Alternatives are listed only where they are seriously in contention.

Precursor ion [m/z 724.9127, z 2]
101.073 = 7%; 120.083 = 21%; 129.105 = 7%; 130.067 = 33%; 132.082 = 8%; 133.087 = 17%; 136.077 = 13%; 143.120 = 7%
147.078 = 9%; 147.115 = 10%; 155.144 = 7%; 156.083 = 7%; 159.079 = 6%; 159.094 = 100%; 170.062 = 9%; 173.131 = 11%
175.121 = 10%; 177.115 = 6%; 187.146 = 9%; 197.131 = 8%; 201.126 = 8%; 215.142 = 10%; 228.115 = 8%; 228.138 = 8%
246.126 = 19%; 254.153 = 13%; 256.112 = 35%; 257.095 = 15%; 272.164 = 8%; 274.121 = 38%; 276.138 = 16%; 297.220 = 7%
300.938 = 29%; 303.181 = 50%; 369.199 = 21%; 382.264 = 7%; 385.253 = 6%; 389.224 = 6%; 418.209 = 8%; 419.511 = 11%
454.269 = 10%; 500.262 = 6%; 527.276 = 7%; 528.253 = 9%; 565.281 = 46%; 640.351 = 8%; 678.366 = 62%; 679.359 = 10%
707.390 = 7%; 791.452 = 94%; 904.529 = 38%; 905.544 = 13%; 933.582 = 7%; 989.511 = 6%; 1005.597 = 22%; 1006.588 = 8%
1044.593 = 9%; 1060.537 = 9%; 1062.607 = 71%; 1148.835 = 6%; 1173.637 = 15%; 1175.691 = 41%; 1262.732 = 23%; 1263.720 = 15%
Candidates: {"WSLGTILLFDGAR": 0.99}
Mods: none
Molecular formula: C68H105N17O18
Calculated monoisotopic mass: 1447.7823 Da
Precursor error: +19.7 ppm
Explained intensity: 68%
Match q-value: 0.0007
Neutral mass: 1447.811 Da
Marked peaks:
immonium F 120.08
internal GT 159.08
immonium W 159.09
internal SL-28 173.13
y1 175.12
internal TI-28 187.15
internal TI-18 197.13
internal SL 201.13
internal TI 215.14
a2 246.13
internal LGT-18 254.15
b2-18 256.11
internal LGT 272.16
b2 274.12
y3 303.18
b3-18 369.20
y4 418.21
y5 565.28
b6-18 640.35
y6 678.37
y7 791.45
y8 904.53
y9 1005.60
y10-18 1044.59
y10 1062.61
y11 1175.69
y12 1262.73

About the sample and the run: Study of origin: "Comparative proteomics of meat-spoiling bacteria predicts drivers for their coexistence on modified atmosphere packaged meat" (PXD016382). Recorded for this sample: material: bacterial cells; medium: meat simulation medium; time: exponential growth phase. Proteolysis was carried out with trypsin. How were the spectra acquired? On Q Exactive HF-X, using HCD.